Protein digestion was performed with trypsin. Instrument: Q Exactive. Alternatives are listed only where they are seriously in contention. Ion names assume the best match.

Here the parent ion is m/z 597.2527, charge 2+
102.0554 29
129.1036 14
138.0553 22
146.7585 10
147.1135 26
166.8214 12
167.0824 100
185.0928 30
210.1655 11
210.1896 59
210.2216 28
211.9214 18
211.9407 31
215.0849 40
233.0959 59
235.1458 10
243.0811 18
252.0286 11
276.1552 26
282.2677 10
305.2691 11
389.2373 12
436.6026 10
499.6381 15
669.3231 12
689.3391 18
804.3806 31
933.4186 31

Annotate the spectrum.
mz,ion
147.1135,y1 +K
276.1552,y2 +E
389.2373,y3 +L
689.3391,y6 +NGE
804.3806,y7 +D
933.4186,y8 +E
129.1036,y1-H2O
243.0811,b2-H2O
102.0554,a1
233.0959,a2

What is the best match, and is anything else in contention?
EMEDNGELEK
P(correct): 0.99
Other candidates: none

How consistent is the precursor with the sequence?
Compared with the calculated m/z (597.2532), the error amounts to -0.8 ppm.